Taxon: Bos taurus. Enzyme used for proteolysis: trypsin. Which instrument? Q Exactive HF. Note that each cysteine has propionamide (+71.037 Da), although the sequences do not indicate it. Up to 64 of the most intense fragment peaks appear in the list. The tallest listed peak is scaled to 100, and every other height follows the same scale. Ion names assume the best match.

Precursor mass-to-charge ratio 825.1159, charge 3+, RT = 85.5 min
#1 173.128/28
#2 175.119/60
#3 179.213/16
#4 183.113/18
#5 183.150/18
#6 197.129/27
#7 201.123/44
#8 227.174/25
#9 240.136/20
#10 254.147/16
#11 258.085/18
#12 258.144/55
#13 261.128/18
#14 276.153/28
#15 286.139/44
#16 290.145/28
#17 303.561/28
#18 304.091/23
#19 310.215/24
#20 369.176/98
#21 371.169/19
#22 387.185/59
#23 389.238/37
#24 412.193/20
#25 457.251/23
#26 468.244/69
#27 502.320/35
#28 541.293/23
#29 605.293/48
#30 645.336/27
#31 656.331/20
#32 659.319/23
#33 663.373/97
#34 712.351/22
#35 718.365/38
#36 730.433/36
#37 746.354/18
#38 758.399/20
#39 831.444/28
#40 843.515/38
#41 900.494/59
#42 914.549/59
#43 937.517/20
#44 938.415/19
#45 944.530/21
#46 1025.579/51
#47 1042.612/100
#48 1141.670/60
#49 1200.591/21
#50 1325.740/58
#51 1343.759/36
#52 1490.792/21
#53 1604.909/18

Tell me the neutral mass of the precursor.
Neutral mass = 3 × (m/z − 1.00728) = 2472.326 Da.

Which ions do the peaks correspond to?
276.153: y2 +EK, 389.238: y3 +L, 502.320: y4 +I, 730.433: y6 +DI, 843.515: y7 +L, 914.549: y8 +A, 1042.612: y9 +Q, 1141.670: y10 +V, 1343.759: y11 +W[Oxidation], 1490.792: y12 +M[Oxidation], 900.494: y15++ +PVL, 286.139: b3 +DGL, 387.185: b4 +T, 1025.579: y9-NH3, 1325.740: y11-H2O, 663.373: y11-H2O++, 369.176: b4-H2O, 468.244: b5-H2O, 656.331: b7-H2O, 258.144: a3, 173.128: int. TV-CO, 183.113: int. TV-H2O, 197.129: int. PV, 201.123: int. TV, 227.174: int. II, 261.128: int. LM[Oxidation], 659.319: int. PVLM[Oxidation]W[Oxidation]

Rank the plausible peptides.
DGLTVTSPVLM[Oxidation]W[Oxidation]VQALDIILEK
Match confidence: strong

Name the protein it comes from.
Xylulose kinase (XYLB, Q3SYZ6), residues 57 to 78.

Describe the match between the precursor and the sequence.
The error is +3.0 ppm, given a calculated m/z of 825.1135.

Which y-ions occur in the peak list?
y2, y3, y4, y6, y7, y8, y9, y10, y11, y12 and y15.